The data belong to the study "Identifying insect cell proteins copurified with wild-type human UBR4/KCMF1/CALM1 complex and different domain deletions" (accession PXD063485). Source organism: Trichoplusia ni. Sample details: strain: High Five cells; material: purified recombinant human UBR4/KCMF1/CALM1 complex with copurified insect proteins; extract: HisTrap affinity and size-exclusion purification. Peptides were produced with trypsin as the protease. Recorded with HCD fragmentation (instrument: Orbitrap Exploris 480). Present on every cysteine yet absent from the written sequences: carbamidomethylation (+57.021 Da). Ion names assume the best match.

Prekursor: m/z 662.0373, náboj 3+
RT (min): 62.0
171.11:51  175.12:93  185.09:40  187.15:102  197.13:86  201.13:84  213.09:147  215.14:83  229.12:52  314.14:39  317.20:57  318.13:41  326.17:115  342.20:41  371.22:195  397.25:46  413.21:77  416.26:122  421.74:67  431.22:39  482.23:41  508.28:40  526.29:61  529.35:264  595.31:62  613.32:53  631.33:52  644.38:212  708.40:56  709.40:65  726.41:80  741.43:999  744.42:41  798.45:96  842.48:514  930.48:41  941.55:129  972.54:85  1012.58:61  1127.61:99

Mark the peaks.
175.12	y_1
317.20	y_3
416.26	y_4
529.35	y_5
644.38	y_6
741.43	y_7
371.22	y_7 2+
842.48	y_8
421.74	y_8 2+
941.55	y_9
1012.58	y_10
1127.61	y_11
215.14	b_2
431.22	b_4
631.33	b_6
744.42	b_7
972.54	b_9
197.13	b_2-H2O
326.17	b_3-H2O
413.21	b_4-H2O
526.29	b_5-H2O
613.32	b_6-H2O
726.41	b_7-H2O
187.15	a_2
171.11	int. AV
185.09	int. PD-CO
201.13	int. SL
213.09	int. PD
229.12	int. ID
314.14	int. TPD
318.13	int. TES
342.20	int. LID

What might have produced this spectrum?
  LTESLSLIDAVTPDIVAAR	0.99